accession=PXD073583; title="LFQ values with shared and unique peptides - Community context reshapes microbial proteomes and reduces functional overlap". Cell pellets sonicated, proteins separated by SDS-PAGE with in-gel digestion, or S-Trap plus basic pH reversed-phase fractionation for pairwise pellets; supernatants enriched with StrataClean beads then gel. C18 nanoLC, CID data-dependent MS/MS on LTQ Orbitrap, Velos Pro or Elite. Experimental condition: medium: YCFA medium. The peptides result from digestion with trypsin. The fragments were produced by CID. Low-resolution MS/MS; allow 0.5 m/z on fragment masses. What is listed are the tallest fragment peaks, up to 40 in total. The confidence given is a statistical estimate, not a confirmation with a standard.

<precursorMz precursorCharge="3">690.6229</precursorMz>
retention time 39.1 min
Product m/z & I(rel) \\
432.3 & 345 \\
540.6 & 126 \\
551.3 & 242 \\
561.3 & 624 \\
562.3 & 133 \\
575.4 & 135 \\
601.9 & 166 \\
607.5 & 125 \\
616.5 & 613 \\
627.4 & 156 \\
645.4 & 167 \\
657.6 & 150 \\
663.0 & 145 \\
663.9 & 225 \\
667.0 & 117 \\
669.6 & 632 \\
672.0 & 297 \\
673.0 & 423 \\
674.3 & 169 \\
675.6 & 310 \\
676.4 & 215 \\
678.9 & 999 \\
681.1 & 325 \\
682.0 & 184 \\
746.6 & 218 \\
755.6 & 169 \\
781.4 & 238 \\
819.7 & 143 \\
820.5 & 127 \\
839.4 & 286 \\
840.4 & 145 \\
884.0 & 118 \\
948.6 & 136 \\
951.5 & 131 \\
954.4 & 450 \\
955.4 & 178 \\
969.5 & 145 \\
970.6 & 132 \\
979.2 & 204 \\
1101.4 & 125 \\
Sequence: IGETHDGASTM[Oxidation]DFMEQER
Conf.: very strong
Chemical formula: C83H128N24O34S2
Calculated mass: 2068.8466 Da
Bond coverage: 11 of 17
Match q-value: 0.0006
Taxon: Butyrivibrio fibrisolvens
Residues the ladder does not order: G2-G7, F13-M14
Peak labels: 432.3 y3; 561.3 y4; 839.4 y6; 954.4 y7; 1101.4 y8; 601.9 y9^2+; 645.4 y10^2+; 681.1 y11^2+; 979.2 y17^2+; 781.4 b8; 969.5 b10; 616.5 b12^2+; 755.6 b14^2+; 819.7 b15^2+; 884.0 b16^2+; 948.6 b17^2+; 674.3 y5-18; 951.5 b10-18; 551.3 y8^2+ or y14-18^3+; 562.3 y4 isotope; 840.4 y6 isotope; 955.4 y7 isotope